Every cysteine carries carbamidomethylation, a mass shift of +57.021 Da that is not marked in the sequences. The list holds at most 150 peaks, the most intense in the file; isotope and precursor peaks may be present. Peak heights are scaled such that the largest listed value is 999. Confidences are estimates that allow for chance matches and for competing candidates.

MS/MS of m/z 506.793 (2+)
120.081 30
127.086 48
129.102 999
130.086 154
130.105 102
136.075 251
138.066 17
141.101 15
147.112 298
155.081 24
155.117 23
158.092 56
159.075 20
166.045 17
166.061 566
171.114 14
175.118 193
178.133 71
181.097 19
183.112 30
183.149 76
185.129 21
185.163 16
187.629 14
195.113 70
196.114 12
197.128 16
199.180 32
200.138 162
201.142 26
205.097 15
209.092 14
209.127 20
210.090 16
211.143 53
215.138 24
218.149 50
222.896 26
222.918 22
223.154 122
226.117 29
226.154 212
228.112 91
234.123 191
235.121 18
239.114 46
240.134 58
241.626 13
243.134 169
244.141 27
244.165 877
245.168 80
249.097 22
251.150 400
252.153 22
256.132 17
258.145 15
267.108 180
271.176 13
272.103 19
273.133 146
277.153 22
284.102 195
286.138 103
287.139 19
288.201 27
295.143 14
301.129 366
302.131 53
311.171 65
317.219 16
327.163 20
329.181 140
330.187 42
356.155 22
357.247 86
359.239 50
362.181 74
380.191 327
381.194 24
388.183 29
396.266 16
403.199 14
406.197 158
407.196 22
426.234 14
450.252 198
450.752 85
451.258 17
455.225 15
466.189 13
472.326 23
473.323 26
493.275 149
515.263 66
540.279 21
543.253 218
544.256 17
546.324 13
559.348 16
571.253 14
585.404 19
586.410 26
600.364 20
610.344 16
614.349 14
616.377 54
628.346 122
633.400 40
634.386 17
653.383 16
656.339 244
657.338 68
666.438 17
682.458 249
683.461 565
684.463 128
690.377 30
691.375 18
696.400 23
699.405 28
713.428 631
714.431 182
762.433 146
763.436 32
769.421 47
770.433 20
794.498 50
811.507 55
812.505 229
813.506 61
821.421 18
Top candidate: HLELYIPK (toss-up); alternatively HLELYPIK (long shot)
Two adjacent residues could be the other way round.
Observed mass: 1011.571 Da
Fragment assignments, assuming the first: 147.112 is y1+; 244.165 is y2+; 357.247 is y3+; 633.400 is y5+; 762.433 is y6+; 251.150 is b2+; 380.191 is b3+; 493.275 is b4+; 656.339 is b5+; 769.421 is b6+; 129.102 is y1-H2O+; 130.086 is y1-NH3+; 226.154 is y2-H2O+; 362.181 is b3-H2O+; 223.154 is a2+; 628.346 is a5+; 388.183 is int. ELY-H2O; 406.197 is int. ELY; 136.075 is imm Y; 130.105 is y1-H2O+ M+1; 245.168 is y2+ M+1; 252.153 is b2+ M+1; 381.194 is b3+ M+1; 407.196 is int. ELY M+1; 657.338 is b5+ M+1; 763.436 is y6+ M+1

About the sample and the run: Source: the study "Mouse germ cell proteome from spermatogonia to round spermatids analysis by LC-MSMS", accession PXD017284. The biological material was derived from Mus musculus. Sample details: material: male germ cells; fraction: fraction 4. Proteolysis: trypsin. Precursors were fragmented using HCD; instrument: Q Exactive HF.